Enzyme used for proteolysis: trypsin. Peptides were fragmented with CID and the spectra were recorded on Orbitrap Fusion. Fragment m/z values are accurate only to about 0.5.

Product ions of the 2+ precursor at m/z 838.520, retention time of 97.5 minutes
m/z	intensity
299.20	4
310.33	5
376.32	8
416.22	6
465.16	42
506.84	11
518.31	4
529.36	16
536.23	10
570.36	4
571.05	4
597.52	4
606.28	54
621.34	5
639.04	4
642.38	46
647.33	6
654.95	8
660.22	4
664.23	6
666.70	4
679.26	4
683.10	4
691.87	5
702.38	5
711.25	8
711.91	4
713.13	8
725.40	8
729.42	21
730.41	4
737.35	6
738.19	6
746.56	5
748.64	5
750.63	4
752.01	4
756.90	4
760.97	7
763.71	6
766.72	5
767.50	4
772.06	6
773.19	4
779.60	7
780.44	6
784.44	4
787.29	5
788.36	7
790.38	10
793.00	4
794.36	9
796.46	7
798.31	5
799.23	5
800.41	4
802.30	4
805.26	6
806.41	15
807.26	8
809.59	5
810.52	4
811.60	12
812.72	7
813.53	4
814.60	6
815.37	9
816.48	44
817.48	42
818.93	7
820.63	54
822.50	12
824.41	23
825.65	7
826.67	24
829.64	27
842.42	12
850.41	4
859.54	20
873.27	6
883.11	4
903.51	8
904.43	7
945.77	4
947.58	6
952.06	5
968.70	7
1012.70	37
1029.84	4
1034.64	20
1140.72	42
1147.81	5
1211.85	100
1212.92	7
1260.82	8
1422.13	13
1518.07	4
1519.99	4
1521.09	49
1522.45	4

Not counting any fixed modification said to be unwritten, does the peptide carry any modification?
Yes. Modification(s): a TMT 6/10/11-plex tag on the N-terminus and acetylation on K7.

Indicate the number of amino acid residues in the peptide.
The peptide has 13 residues.

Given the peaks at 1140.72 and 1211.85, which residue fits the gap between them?
For a gap of 71.13, the match is alanine (A), with residue mass 71.04.

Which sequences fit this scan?
1) (+229.16)-SVLISLK(+42.01)QAPLVH	0.99

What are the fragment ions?
b_9 1211.85
b_9²⁺ 606.28
b_12 1521.09
b_4 642.38
b_8 1140.72
y_4 465.16
b_7 1012.70
parent-H2O²⁺ 829.64
b_6-H2O 824.41
b_5 729.42
y_9 1034.64
b_3 529.36
b_11 1422.13
b_6 842.42
b_7²⁺ 506.84
y_5 536.23
y_11 1260.82
b_9 isotope 1212.92
b_2 416.22
y_6-NH3 647.33
y_8 947.58
y_10 1147.81
b_5 isotope 730.41

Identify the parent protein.
Clathrin light chain A (CLTA, P09496), residues 236 to 248.